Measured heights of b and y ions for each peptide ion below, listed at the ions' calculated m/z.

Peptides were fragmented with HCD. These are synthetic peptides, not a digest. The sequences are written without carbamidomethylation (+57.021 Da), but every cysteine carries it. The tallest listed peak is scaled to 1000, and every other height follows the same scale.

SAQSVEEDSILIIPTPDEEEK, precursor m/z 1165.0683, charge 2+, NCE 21
944.421(1000) y8
1057.505(694) y9
1272.632(281) b12
1159.548(221) b11
1283.673(195) y11
1385.716(187) b13
1170.589(166) y10
746.320(113) y6
1046.464(92) b10
933.380(44) b9
846.348(38) b8
847.368(33) y7
1856.901(25) y16
473.235(24) b5
1483.789(23) y13
1396.757(21) y12
602.278(21) b6
1598.816(17) y14
1727.859(16) y15
731.321(16) b7
374.167(13) b4
534.241(13) y4
1583.816(12) b15
287.135(11) b3
276.155(10) y2
1022.004(9) y18 2+
405.198(9) y3
147.113(8) y1

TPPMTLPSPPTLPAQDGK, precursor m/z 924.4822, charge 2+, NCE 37
615.310(1000) y6
1023.547(765) y10
427.201(238) b4
199.108(234) b2
296.160(232) b3
1207.632(230) y12
728.394(154) y7
512.277(138) y10 2+
204.134(108) y2
447.220(101) y4
319.161(93) y3
641.333(91) b6
926.494(87) y9
518.257(86) y5
528.249(84) b5
147.113(67) y1
829.441(57) y8
1110.579(29) y11

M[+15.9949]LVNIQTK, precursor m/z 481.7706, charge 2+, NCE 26
702.414(1000) y6
603.346(605) y5
261.127(328) b2
360.195(289) b3
248.160(166) y2
815.499(163) y7
376.219(123) y3
489.303(122) y4
147.113(70) y1
587.322(58) b5
474.238(49) b4
351.711(29) y6 2+
715.381(21) b6

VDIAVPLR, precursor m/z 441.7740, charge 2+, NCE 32
555.361(1000) y5
668.445(558) y6
385.256(524) y3
484.324(457) y4
783.472(450) y7
215.103(282) b2
175.119(135) y1
328.187(118) b3
399.224(61) b4
242.666(13) y4 2+
334.726(10) y6 2+
288.203(8) y2
498.292(5) b5

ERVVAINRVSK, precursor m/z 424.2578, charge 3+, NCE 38
555.325(1000) b5
286.151(840) b2
385.219(838) b3
484.288(785) b4
469.780(593) b8 2+
603.357(564) y5
147.113(305) y1
234.145(265) y2
716.441(183) y6
787.478(152) y7
562.830(112) b10 2+
489.314(112) y4
668.409(93) b6
333.213(74) y3
358.724(60) y6 2+
519.314(54) b9 2+
782.452(54) b7
394.243(43) y7 2+
193.113(38) b3 2+
242.648(30) b4 2+
302.182(21) y5 2+
278.166(21) b5 2+
886.547(16) y8
443.777(14) y8 2+
143.579(12) b2 2+
245.161(11) y4 2+
493.311(8) y9 2+

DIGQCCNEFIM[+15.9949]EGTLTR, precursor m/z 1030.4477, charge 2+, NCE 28
823.398(1000) y7
1083.550(674) y9
936.482(593) y8
547.320(542) y5
676.362(468) y6
916.392(414) y15 2+
229.118(324) b2
276.167(310) y2
823.852(279) y13 2+
389.251(278) y3
1326.636(267) y11
1486.667(260) y12
1212.593(251) y10
1646.697(200) y13
175.119(194) y1
977.345(192) b8
574.229(187) b5
414.198(182) b4
490.298(139) y4
1124.414(108) b9
1237.498(94) b10
887.881(84) y14 2+
734.260(67) b6
286.140(65) b3
848.303(54) b7
972.934(47) y16 2+
1384.533(32) b11
743.837(15) y12 2+
1513.576(14) b12

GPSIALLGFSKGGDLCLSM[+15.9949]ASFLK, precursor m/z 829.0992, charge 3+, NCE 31
917.447(1000) y17 2+
242.114(752) b3
1066.050(651) y20 2+
973.989(574) y18 2+
1030.531(478) y19 2+
799.402(393) y7
494.297(349) y4
155.081(337) b2
1414.671(288) y13
539.319(273) b6
260.197(254) y2
912.486(248) y8
815.402(244) y15 2+
147.113(235) y1
426.235(205) b5
771.886(198) y14 2+
1072.517(184) y9
407.265(179) y3
565.334(175) y5
888.937(173) y16 2+
652.403(167) b7
355.198(164) b4
1185.601(156) y10
1122.592(143) y21 2+
1166.108(123) y22 2+
712.370(106) y6
1300.690(82) b14
1357.649(65) y12
1542.766(53) y14
400.205(37) y7 2+
536.762(35) y9 2+
650.848(32) b14 2+
709.424(30) b8
1629.797(28) y15
593.304(25) y10 2+
456.747(19) y8 2+

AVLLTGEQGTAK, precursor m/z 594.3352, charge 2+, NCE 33
791.389(1000) y8
284.197(523) b3
171.113(500) b2
690.342(476) y7
904.473(439) y9
1017.557(273) y10
376.219(144) y4
504.278(130) y5
147.113(100) y1
633.320(56) y6
218.150(49) y2
397.281(48) b4
319.198(41) y3
396.198(28) y8 2+
498.329(19) b5
812.451(17) b8
509.282(11) y10 2+
452.740(9) y9 2+

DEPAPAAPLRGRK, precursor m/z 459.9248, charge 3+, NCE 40
483.304(1000) y9 2+
567.349(362) y11 2+
518.822(291) y10 2+
434.777(166) y8 2+
245.077(118) b2
399.259(68) y7 2+
363.740(29) y6 2+
965.600(28) y9
726.473(26) y6
147.113(22) y1
360.235(20) y3
342.130(15) b3
797.510(12) y7
868.548(11) y8

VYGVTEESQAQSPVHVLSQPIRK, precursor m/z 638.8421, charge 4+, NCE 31
780.454(1000) y14 2+
680.907(740) y12 2+
320.160(519) b3
637.391(481) y11 2+
744.936(469) y13 2+
888.000(463) y16 2+
263.139(389) b2
952.521(312) y17 2+
513.351(257) y4
844.484(211) y15 2+
841.525(197) y7
728.441(182) y6
539.330(181) y9 2+
1067.566(144) y19 2+
778.362(124) b7
419.229(120) b4
712.047(115) y19 3+
1017.042(111) y18 2+
940.594(101) y8
520.277(83) b5
649.319(73) b6
147.113(73) y1
1077.653(62) y9
818.431(61) y22 3+
993.452(56) b9
641.409(54) y5
592.336(45) y16 3+
1273.774(38) y11
425.263(30) y11 3+
303.214(29) y2
257.179(28) y4 2+
764.077(27) y21 3+
1064.490(27) b10
678.364(22) y18 3+
588.864(22) y10 2+
416.298(19) y3
454.273(19) y12 3+
520.639(18) y14 3+
496.960(16) y13 3+

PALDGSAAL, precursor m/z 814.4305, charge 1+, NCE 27
397.208(1000) b4
683.336(942) b8
646.341(937) y7
533.257(674) y6
612.299(667) b7
282.181(618) b3
169.097(573) b2
454.230(417) b5
541.262(372) b6
717.378(181) y8
274.176(69) y3
361.208(68) y4
203.139(44) y2